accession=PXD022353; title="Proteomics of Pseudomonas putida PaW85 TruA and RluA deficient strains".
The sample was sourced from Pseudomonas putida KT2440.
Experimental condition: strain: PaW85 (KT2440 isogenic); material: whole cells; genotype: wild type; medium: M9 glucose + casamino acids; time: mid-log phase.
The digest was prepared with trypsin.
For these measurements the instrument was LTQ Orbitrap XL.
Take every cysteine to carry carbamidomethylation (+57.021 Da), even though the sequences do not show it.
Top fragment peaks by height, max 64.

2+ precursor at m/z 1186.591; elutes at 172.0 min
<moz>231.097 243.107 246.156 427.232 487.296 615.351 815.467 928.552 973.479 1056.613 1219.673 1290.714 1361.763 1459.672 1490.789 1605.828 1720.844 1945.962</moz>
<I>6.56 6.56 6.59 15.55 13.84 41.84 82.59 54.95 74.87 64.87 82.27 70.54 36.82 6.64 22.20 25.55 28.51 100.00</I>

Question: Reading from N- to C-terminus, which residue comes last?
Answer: Arginine, written R.

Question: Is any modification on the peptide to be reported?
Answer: None.

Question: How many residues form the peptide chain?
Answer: 21 residues long.

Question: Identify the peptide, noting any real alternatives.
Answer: LAQNPQDDEAAYQLSIQQLAR [near certain]

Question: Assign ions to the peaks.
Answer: 243.107 [internal-QN] | 246.156 [y2] | 427.232 [b4] | 487.296 [y4] | 615.351 [y5] | 815.467 [y7] | 928.552 [y8] | 973.479 [y17(2+)] | 1056.613 [y9] | 1219.673 [y10] | 1290.714 [y11] | 1361.763 [y12] | 1490.789 [y13] | 1605.828 [y14] | 1720.844 [y15] | 1945.962 [y17]

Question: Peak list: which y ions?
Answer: y2, y4, y5, y7, y8, y9, y10, y11, y12, y13, y14, y15 and y17.

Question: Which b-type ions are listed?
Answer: b4.